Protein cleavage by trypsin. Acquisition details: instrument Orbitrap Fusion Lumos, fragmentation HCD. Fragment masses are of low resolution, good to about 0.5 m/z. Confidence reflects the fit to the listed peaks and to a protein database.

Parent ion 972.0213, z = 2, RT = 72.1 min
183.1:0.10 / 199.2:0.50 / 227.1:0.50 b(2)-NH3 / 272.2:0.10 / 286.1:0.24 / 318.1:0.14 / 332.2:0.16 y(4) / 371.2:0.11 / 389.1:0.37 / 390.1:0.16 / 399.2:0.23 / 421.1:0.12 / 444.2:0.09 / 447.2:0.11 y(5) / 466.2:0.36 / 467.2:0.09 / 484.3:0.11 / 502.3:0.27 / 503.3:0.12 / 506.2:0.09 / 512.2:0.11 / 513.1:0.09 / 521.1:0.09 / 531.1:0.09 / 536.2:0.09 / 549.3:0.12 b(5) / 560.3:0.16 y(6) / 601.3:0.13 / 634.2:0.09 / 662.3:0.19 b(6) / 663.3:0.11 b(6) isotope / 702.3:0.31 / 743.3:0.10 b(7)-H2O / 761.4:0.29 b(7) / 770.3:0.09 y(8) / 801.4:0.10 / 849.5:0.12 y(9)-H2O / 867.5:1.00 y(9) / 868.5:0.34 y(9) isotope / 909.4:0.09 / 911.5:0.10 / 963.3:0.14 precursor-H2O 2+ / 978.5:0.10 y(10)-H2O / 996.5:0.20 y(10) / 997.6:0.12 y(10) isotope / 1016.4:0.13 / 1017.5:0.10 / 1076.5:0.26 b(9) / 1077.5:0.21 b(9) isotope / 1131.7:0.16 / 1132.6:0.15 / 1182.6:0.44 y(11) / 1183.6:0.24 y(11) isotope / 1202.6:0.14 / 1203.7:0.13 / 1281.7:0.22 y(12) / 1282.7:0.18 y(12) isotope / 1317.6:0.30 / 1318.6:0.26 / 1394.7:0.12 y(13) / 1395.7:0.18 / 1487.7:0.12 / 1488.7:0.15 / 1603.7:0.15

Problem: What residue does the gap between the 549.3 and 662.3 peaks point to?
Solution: The difference is 113.0, which corresponds to leucine or isoleucine (L/I), residue mass 113.1.

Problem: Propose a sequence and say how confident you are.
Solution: KDSAFLVWEPPIIDGGAK 99%

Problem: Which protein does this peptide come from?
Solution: Titin (TTN, Q8WZ42), residues 25056 to 25073.

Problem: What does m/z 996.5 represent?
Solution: Identity of m/z 996.5: y(10) - the last 10 residues (EPPIIDGGAK), charge 1+.

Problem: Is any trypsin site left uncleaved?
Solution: The sequence shows 1: after K1.